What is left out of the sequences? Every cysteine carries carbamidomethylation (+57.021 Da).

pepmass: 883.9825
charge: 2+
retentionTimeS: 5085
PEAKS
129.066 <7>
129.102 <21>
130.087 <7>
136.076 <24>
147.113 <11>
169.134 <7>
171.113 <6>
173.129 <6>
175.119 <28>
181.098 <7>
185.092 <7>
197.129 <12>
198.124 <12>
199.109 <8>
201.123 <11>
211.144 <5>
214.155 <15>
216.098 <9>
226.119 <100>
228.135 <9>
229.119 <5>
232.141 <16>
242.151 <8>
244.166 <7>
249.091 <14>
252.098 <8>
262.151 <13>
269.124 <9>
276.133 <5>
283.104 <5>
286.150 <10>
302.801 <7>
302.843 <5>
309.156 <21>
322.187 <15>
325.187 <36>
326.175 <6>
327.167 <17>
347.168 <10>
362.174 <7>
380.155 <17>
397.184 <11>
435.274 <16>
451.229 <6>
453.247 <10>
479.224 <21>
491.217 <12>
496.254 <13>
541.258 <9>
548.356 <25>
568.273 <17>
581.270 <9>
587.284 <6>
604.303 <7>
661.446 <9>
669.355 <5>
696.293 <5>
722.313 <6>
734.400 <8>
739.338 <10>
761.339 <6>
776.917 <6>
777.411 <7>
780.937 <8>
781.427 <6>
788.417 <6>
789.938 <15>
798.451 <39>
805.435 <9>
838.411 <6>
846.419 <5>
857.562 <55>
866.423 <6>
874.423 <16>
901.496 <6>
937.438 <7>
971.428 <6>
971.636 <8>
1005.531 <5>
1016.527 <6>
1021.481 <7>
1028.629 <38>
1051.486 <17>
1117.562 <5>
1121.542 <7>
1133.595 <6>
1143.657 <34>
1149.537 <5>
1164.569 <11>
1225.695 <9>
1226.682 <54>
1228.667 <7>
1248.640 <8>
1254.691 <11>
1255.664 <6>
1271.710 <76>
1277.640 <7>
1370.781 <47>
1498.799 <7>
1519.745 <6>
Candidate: GNPQVQDGNPVILLFR (99%)
Elemental formula: C79H127N23O23
Monoisotopic mass: 1765.9475 Da
Share of listed intensity explained: 42%
Bonds covered: 12 of 15
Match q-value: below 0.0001
From protein: Aladin (Aaas, P58742)
Protein positions: 417-432
Fragment annotation:
ion	m/z
y1	175.12
b3-NH3	252.10
b3	269.12
y2	322.19
internal PQV	325.19
b4-NH3	380.16
b4	397.18
y3	435.27
internal PQVQ	453.25
b5-NH3	479.22
b5	496.25
y4	548.36
internal PQVQD	568.27
y5	661.45
b7-NH3	722.31
b7	739.34
y14-NH3^2	789.94
y14^2	798.45
y7	857.56
y9	1028.63
y10	1143.66
y11-NH3	1254.69
y11	1271.71
y12	1370.78

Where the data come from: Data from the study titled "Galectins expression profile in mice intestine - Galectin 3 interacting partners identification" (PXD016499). The sample under study is from Mus musculus. The proteins underwent trypsin digestion. Which fragmentation method? HCD.